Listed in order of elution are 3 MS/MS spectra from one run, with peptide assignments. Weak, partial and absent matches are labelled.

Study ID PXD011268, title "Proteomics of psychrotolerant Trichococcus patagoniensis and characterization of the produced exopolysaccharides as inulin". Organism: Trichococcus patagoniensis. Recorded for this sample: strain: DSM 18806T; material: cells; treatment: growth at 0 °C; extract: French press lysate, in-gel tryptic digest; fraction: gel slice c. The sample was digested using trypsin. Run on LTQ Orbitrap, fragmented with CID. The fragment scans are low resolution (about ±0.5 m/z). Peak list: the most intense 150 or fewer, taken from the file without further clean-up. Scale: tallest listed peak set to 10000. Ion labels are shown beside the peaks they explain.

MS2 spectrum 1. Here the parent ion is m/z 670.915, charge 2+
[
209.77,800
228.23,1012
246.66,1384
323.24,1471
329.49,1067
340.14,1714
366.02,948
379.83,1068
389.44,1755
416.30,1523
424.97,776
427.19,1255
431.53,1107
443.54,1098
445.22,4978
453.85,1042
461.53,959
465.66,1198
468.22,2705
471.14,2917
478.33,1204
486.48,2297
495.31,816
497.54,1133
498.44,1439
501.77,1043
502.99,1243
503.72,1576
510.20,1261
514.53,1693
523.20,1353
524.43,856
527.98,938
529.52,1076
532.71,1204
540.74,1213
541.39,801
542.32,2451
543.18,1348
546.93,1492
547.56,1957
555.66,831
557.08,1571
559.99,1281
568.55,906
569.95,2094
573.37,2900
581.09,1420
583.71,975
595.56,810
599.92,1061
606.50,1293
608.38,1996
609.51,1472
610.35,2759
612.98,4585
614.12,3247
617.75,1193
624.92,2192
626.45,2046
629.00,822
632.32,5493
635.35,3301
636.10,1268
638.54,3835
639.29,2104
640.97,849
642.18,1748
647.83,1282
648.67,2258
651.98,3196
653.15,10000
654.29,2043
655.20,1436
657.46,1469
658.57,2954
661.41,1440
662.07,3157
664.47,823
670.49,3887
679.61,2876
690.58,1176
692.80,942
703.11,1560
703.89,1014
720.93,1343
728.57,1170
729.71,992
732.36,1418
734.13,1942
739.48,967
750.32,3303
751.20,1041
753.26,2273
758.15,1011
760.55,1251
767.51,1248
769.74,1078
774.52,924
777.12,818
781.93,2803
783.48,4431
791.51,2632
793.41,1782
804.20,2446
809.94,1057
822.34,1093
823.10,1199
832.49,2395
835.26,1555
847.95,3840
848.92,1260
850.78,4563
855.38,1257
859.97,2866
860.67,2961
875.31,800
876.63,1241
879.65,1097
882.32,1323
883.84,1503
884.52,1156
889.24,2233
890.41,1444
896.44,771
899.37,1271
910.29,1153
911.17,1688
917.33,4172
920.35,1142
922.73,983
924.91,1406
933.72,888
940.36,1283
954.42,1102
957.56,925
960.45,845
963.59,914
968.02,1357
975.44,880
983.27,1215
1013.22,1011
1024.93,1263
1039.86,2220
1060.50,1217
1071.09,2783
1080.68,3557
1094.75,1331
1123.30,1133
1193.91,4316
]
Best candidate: not identified

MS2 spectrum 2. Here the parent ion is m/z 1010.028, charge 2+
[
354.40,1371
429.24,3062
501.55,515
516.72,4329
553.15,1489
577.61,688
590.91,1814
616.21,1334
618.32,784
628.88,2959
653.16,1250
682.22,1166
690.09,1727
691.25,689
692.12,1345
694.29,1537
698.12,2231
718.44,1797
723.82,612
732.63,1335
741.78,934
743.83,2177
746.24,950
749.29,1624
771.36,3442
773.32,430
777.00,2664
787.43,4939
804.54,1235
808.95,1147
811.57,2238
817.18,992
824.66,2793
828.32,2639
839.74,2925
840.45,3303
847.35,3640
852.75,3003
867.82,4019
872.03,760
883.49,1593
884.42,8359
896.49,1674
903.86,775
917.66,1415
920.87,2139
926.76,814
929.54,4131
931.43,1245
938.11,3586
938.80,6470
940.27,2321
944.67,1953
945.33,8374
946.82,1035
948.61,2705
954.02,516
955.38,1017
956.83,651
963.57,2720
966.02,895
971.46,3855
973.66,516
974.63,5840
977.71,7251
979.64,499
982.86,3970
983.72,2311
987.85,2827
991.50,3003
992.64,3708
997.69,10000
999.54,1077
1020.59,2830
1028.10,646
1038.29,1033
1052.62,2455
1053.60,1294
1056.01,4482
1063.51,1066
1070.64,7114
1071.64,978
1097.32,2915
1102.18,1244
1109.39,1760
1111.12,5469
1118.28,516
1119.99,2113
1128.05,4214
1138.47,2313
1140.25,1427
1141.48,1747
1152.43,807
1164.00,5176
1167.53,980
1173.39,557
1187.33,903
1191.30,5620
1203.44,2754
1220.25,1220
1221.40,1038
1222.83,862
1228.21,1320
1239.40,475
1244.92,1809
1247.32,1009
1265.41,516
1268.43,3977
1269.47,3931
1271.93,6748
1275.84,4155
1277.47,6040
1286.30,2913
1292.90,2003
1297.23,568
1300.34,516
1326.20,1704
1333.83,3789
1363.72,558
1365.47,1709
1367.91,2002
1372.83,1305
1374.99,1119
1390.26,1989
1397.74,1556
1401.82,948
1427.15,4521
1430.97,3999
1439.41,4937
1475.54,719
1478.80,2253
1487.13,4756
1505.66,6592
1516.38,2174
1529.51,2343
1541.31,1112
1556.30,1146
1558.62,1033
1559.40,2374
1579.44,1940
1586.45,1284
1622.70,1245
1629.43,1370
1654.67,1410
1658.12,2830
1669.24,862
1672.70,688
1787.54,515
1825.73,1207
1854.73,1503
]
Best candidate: no confident match

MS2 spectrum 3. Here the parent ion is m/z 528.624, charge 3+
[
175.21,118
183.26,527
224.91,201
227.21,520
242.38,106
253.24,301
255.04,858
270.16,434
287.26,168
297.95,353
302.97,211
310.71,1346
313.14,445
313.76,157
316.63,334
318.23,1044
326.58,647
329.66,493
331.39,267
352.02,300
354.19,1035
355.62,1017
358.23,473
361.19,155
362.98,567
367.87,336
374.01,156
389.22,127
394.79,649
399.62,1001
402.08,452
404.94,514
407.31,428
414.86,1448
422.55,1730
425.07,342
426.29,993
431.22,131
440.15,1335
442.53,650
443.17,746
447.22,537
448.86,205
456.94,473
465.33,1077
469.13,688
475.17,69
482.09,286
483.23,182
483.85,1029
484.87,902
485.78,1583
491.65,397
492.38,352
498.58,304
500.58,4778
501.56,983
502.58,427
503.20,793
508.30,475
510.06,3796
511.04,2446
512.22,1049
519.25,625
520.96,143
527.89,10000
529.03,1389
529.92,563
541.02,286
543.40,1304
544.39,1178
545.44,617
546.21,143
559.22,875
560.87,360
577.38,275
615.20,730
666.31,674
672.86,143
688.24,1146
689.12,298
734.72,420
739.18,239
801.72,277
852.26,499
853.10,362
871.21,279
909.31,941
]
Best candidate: no peptide assigned